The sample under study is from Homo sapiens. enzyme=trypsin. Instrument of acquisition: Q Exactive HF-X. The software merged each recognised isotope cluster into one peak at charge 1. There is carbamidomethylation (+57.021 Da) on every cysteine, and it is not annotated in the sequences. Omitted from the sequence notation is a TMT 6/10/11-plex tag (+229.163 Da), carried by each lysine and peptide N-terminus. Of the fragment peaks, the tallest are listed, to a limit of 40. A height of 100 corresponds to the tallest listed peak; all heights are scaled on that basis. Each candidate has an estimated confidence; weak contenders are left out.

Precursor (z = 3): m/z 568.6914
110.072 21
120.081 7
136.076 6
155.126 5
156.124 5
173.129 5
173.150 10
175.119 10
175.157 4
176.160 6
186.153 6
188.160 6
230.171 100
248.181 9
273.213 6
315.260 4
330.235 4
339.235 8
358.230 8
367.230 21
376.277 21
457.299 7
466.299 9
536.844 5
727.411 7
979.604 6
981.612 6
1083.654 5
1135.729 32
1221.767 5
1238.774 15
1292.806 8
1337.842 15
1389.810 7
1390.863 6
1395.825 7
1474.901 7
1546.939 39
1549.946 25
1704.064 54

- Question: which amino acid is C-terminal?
  Lysine, i.e. K.

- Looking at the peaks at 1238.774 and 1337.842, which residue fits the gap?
  Gap of 99.068 observed, consistent with residue mass 99.068 for valine (V).

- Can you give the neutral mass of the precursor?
  Taking the proton mass 1.00728 off the m/z and then multiplying by 3 gives 1703.052 Da.

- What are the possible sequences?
  HVFNMLKK (0.98)

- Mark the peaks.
  376.277 is y1, 1238.774 is y6, 1337.842 is y7, 367.230 is b1, 466.299 is b2, 727.411 is b4, 339.235 is a1, 1704.064 is parent, 110.072 is H immonium, 120.081 is F immonium, 230.171 is tag ion